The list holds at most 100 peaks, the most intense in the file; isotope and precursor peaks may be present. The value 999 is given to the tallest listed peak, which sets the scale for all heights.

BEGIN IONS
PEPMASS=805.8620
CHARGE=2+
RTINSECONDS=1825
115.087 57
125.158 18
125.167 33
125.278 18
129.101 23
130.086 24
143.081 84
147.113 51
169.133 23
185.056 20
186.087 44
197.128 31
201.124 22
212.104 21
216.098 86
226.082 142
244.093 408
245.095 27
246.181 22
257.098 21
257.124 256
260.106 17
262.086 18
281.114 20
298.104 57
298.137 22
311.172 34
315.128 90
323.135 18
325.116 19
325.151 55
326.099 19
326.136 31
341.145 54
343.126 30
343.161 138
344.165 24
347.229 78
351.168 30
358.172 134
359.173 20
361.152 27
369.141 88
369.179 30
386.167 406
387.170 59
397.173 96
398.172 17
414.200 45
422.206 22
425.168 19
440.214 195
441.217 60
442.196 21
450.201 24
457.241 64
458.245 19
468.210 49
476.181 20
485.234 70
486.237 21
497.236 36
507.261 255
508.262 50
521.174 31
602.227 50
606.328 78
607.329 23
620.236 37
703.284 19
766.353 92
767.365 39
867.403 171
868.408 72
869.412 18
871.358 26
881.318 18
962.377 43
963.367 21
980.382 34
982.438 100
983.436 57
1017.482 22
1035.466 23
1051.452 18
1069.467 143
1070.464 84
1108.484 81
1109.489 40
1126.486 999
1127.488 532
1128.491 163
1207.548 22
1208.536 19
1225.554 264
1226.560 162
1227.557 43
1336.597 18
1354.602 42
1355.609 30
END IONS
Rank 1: AANEVGSDTC[Carbamidomethyl]VC[Carbamidomethyl]TVK
ID confidence: 0.99
Modifications: carbamidomethylation on C10 and carbamidomethylation on C12
Chemical formula: C63H107N19O26S2
Calculated mass: 1609.7076 Da
Mass error: +1.1 ppm
Explained intensity: 82%
Bond coverage: 13 of 14
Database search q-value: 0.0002
Fragment matches: a2 at 115.087 | y1-H2O at 129.101 | y1-NH3 at 130.086 | b2 at 143.081 | y1 at 147.113 | int(AN) at 186.087 | int(TV) at 201.124 | int(NE-CO) at 216.098 | int(NE-H2O) at 226.082 | int(NE) at 244.093 | int(NE)+i at 245.095 | y2 at 246.181 | b3 at 257.124 | int(C[Carbamidomethyl]V) at 260.106 | int(TC[Carbamidomethyl]) at 262.086 | int(ANE) at 315.128 | int(NEV-H2O) at 325.151 | int(NEV) at 343.161 | int(NEV)+i at 344.165 | y3 at 347.229 | a4 at 358.172 | a4+i at 359.173 | int(TC[Carbamidomethyl]V) at 361.152 | b4-NH3 at 369.141 | b4 at 386.167 | b4+i at 387.170 | int(ANEV) at 414.200 | a5 at 457.241 | a5+i at 458.245 | b5-NH3 at 468.210 | int(DTC[Carbamidomethyl]V) at 476.181 | b5 at 485.234 | b5+i at 486.237 | y4 at 507.261 | y4+i at 508.262 | y5 at 606.328 | y5+i at 607.329 | y6 at 766.353 | y7 at 867.403 | y7+i at 868.408 | y7+2i at 869.412 | y8 at 982.438 | y8+i at 983.436 | y9-H2O at 1051.452 | y9 at 1069.467 | y9+i at 1070.464 | y10-H2O at 1108.484 | y10-H2O+i at 1109.489 | y10 at 1126.486 | y10+i at 1127.488 | y10+2i at 1128.491 | y11-H2O at 1207.548 | y11-NH3 at 1208.536 | y11 at 1225.554 | y11+i at 1226.560 | y11+2i at 1227.557 | y12-H2O at 1336.597 | y12 at 1354.602 | y12+i at 1355.609

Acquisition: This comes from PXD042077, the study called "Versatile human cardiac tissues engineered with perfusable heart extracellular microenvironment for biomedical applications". The sample was prepared from Sus scrofa domesticus. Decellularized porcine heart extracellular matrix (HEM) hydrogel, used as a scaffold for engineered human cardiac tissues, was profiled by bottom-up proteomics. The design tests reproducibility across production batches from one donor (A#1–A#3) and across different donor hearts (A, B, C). The protease used was trypsin. Run on Q Exactive HF, fragmented with HCD.